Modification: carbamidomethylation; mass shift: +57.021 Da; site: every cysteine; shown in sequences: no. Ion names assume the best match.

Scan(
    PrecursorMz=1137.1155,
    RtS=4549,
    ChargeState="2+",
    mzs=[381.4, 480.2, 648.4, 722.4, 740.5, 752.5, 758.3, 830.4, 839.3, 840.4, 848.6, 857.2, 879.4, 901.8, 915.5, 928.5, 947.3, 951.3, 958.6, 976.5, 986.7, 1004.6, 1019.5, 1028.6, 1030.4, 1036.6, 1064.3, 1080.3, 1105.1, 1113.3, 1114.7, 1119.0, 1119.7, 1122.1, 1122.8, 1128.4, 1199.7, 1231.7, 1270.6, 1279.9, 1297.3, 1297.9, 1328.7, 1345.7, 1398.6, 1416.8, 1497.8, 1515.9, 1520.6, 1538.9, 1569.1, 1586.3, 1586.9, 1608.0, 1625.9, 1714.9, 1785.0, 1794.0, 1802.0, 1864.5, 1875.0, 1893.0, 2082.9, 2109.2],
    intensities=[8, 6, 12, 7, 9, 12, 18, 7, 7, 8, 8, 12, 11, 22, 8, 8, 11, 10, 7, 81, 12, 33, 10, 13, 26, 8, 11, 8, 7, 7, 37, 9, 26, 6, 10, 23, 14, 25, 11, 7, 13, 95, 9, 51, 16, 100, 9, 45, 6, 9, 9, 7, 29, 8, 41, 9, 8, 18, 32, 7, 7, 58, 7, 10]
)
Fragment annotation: 381.4 [y3+] | 480.2 [y4+] | 648.4 [y6+] | 879.4 [y9+] | 976.5 [y10+] | 1231.7 [y12+] | 1345.7 [y13+] | 1416.8 [y14+] | 1515.9 [y15+] | 1586.9 [y16+] | 1714.9 [y17+] | 1802.0 [y18+] | 901.8 [y18++] | 951.3 [y19++] | 986.7 [y20++] | 1030.4 [y21++] | 758.3 [b8+] | 928.5 [b10+] | 1297.9 [b13+] | 1538.9 [b16+] | 1625.9 [b17+] | 1794.0 [b19+] | 1893.0 [b20+] | 947.3 [b20++] | 1028.6 [b21++] | 1064.3 [b22++] | 958.6 [y10-H2O+] | 1328.7 [y13-NH3+] | 1497.8 [y15-H2O+] | 1785.0 [y18-NH3+] | 740.5 [b8-H2O+] | 840.4 [b9-NH3+] | 1279.9 [b13-H2O+] | 1608.0 [b17-H2O+] | 1875.0 [b20-H2O+] | 2109.2 [b22-H2O+] | 1128.4 [p-H2O++]
Peptide: ITSAVSQAVANVRPGSSPAVYAK, 99%
Mods: none
Mass error: -0.5 ppm
Matched intensity: 73%
Backbone bonds with an ion: 18 of 22
Measured neutral mass: 2272.216 Da
Order not shown by the fragments: I1-T2, V12-R13, G15-S16, P18-A19

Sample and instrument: Sample source (organism): Trichonephila clavipes. The sample: material: dragline silk. The proteins had been digested by trypsin. The instrument used was LTQ Orbitrap. The fragment scans are low resolution (about ±0.5 m/z).